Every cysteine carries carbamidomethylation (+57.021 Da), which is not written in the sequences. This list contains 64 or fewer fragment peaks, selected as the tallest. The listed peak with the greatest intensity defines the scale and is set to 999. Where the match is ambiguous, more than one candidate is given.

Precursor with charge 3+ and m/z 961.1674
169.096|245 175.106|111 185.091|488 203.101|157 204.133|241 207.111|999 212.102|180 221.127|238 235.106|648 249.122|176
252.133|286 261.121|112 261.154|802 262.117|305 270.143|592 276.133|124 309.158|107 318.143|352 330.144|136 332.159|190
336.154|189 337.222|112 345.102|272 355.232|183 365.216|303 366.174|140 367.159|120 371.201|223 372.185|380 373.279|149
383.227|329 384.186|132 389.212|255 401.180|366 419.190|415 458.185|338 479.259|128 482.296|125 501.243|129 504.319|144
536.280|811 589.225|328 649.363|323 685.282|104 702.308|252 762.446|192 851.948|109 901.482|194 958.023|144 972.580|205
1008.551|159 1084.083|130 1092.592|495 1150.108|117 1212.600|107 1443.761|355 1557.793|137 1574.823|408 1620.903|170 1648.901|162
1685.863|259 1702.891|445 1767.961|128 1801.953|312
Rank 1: AYTTFNPATLVQNW[+31.9898]NRPILIFQGGK 0.85; else anything else 0.15
PTMs: dioxidation on W14
Elemental formula: C133H201N35O37
Precursor error: -4.1 ppm
Intensity explained: 75%
Backbone bonds with an ion: 15 of 24
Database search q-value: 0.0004
Precursor neutral mass: 2880.480 Da
Stretches of unproven order: A1-Y2, T4-N6, P7-A8, N13-R16, P17-I18, G24-K25
Fragment annotation: 169.096 (PA internal), 175.106 (TT-CO internal), 185.091 (TT-H2O internal), 203.101 (TT internal), 204.133 (y2), 207.111 (a2), 212.102 (NP internal), 221.127 (TF-CO internal), 235.106 (b2), 249.122 (TF internal), 252.133 (PAT-H2O internal), 261.154 (y3), 262.117 (FN internal), 270.143 (PAT internal), 276.133 (FQ internal), 318.143 (b3-H2O), 336.154 (b3), 371.201 (y4-H2O), 372.185 (y4-NH3), 383.227 (PATL internal), 384.186 (NPAT internal), 389.212 (y4), 419.190 (b4-H2O), 482.296 (PATLV internal), 536.280 (y5), 649.363 (y6), 762.446 (y7), 851.948 (y14(2+)), 901.482 (y15(2+)), 958.023 (y16(2+)), 972.580 (y9), 1008.551 (y17(2+)), 1084.083 (y19-NH3(2+)), 1092.592 (y19(2+)), 1443.761 (y12-NH3), 1557.793 (y13-NH3), 1574.823 (y13), 1685.863 (y14-NH3), 1702.891 (y14), 1801.953 (y15)

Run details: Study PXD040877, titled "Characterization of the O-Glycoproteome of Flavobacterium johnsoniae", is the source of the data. Sample from Flavobacterium johnsoniae UW101. Sample details: strain: UW101; material: soluble fraction; extract: SDS-PAGE gel bands, trypsin digest. Digestion protease: trypsin. The experiment used Orbitrap Fusion Lumos as its mass spectrometer.